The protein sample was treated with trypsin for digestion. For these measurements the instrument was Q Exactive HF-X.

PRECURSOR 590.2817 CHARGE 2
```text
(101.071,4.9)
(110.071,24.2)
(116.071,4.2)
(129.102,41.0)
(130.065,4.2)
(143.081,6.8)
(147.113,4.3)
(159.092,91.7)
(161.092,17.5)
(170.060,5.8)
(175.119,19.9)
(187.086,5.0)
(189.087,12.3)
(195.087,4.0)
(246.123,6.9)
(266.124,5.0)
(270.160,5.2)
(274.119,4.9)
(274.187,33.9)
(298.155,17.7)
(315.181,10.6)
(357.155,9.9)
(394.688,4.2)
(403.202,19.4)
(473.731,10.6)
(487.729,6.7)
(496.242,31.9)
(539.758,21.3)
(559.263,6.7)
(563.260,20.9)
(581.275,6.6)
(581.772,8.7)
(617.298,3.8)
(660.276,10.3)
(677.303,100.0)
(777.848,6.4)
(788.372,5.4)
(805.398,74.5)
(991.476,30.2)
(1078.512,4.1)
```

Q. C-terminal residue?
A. The residue is arginine (R).

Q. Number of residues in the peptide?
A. Number of residues: 9.

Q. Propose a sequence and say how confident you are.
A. TSWKNC[Carbamidomethyl]EVR [0.99]

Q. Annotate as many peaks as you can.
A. 175.119 is y1; 274.187 is y2; 563.260 is y4; 677.303 is y5; 805.398 is y6; 403.202 is y6²⁺; 991.476 is y7; 496.242 is y7²⁺; 1078.512 is y8; 539.758 is y8²⁺; 189.087 is b2; 617.298 is b5; 660.276 is y5-NH3; 788.372 is y6-NH3; 394.688 is y6-NH3²⁺; 487.729 is y7-NH3²⁺; 357.155 is b3-H2O; 161.092 is a2; 581.275 is precursor-H2O²⁺; 581.772 is precursor-NH3²⁺; 246.123 is int. SW-CO; 274.119 is int. SW; 315.181 is int. WK; 159.092 is immonium W

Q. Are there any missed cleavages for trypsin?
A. n = 1; after K4.

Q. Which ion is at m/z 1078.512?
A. You are looking at y8 at m/z 1078.512, which corresponds to the last 8 residues (SWKNCEVR), charge 1+.

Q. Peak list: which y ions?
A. y1, y2, y4, y5, y6, y7 and y8.

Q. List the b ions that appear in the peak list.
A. b2 and b5.